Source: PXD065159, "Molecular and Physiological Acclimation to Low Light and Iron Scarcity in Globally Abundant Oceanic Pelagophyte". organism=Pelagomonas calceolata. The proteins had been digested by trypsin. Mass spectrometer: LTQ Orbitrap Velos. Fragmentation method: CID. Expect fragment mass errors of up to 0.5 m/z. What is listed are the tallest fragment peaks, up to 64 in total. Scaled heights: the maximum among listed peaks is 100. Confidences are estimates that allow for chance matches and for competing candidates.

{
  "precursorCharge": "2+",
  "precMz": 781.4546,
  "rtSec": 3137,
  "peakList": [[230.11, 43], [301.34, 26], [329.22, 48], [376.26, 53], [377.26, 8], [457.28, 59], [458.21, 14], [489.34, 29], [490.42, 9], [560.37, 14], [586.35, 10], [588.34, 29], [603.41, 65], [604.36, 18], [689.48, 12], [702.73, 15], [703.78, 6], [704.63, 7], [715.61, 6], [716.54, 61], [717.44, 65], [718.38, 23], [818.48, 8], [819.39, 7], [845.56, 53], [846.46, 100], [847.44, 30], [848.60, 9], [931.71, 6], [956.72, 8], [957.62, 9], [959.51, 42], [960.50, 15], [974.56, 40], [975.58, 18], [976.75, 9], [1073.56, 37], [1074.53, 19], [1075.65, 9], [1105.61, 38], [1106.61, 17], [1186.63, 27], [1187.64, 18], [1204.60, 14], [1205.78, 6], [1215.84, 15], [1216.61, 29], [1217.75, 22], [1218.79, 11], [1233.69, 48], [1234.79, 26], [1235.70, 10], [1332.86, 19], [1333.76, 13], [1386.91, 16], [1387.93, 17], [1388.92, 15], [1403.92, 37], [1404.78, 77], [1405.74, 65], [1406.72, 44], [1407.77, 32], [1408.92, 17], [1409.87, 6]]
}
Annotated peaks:
301.34: a(1)
329.22: b(1)
376.26: y(1)
377.26: y(1) isotope
457.28: b(2)
458.21: b(2) isotope
489.34: y(2)
490.42: y(2) isotope
560.37: a(3)
586.35: y(3)-NH3
588.34: b(3)
603.41: y(3)
604.36: y(3) isotope
716.54: y(4)
717.44: b(4)
718.38: b(4) isotope
818.48: a(5)
845.56: y(5)
846.46: b(5)
847.44: b(5) isotope
956.72: y(6)-H2O
957.62: y(6)-NH3
959.51: b(6)
960.50: b(6) isotope
974.56: y(6)
975.58: y(6) isotope
1073.56: b(7)
1074.53: b(7) isotope
1105.61: y(7)
1106.61: y(7) isotope
1186.63: b(8)
1187.64: b(8) isotope
1216.61: y(8)-NH3
1217.75: y(8)-NH3 isotope
1233.69: y(8)
1234.79: y(8) isotope
Leading candidate: (tmt)-VQMEEINLK(tmt) 99%
PTMs: a TMT 6/10/11-plex tag on the N-terminus and a TMT 6/10/11-plex tag on K9
Chemical formula: C63[13C]8H122N14[15N]2O20S
Precursor mass error: -0.3 ppm
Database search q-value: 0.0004
Source protein: 50S ribosomal protein L3, chloroplastic (PECAL_3P16720, A0A8J2SH30)
Observed mass: 1560.895 Da